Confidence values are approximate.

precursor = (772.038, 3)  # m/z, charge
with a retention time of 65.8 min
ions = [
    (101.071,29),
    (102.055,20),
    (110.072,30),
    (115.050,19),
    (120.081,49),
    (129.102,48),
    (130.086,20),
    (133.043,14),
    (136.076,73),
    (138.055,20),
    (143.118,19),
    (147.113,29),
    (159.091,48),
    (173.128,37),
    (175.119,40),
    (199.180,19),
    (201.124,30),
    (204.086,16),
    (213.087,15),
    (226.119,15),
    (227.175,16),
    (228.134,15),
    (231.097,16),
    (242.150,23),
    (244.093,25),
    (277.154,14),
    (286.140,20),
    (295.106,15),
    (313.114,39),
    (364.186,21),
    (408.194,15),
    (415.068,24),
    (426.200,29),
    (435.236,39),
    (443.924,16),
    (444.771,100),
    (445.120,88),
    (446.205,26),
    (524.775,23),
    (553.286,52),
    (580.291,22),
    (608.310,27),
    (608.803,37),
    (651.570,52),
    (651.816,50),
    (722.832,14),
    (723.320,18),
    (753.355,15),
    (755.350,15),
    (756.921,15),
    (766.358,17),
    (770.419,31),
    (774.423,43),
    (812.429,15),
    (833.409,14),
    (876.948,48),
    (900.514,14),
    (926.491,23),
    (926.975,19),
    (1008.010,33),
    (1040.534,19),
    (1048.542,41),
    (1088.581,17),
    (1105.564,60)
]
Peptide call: GGETSEMYLIQPD(+57.02)SSVKPYR (0.15); GGETSEMYLIQPDSSVK(+57.02)PYR (0.10); GGETSE(+57.02)MYLIQPDSSVKPYR (0.05)
Positional isomers that this scan does not fully resolve.
Ions assigned (first sequence):
175.119	y1+
435.236	y3+
1105.564	y9+
553.286	y9++
115.050	b2+
244.093	b3+
608.310	y10-H2O++
608.803	y10-NH3++
766.358	p-NH3+++
408.194	internal MYL
101.071	imm(Q)
102.055	imm(E)
136.076	imm(Y)

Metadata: Organism: Homo sapiens. Conditions of this sample: material: blood plasma; clinical group: intubated premature infant with lung injury. Proteins were subjected to digestion with trypsin. Precursors were fragmented using HCD; instrument: Q Exactive.